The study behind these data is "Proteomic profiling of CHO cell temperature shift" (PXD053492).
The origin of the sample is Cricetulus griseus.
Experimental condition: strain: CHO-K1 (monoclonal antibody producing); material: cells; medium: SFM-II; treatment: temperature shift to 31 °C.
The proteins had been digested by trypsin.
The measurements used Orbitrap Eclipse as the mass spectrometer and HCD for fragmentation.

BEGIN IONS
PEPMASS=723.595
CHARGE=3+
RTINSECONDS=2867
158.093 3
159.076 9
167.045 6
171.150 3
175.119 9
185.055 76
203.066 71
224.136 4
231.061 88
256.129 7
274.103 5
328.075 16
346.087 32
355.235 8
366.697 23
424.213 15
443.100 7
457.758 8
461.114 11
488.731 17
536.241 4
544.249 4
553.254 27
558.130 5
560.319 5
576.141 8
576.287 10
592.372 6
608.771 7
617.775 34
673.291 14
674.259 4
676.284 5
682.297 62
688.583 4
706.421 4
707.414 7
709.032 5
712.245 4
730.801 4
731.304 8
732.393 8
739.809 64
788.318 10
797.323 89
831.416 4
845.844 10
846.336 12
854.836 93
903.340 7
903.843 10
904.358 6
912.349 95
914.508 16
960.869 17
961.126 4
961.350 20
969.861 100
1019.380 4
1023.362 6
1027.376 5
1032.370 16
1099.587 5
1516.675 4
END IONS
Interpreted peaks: y1 at 175.119, y5 at 576.287, y6 at 732.393, y6++ at 366.697, y7++ at 424.213, y8++ at 488.731, y9++ at 553.254, y10++ at 617.775, y11++ at 682.297, y12++ at 739.809, y13++ at 797.323, y14++ at 854.836, y15++ at 912.349, y16++ at 969.861, y17++ at 1027.376, b2 at 231.061, b3 at 346.087, b4 at 461.114, b5 at 576.141, y1-NH3 at 158.093, y9-H2O++ at 544.249, y10-H2O++ at 608.771, y11-H2O++ at 673.291, y12-H2O++ at 730.801, y13-H2O++ at 788.318, y15-H2O++ at 903.340, y15-NH3++ at 903.843, y16-NH3++ at 961.350, b3-H2O at 328.075, b4-H2O at 443.100, b5-H2O at 558.130, a2 at 203.066, int. GT at 159.076
Proposed peptide: DDDDDDDEEEEDRGTWGR
Certainty: secure, 99%
Modifications: none
Elemental formula: C83H117N25O44
Residues the ladder does not order: G14-G17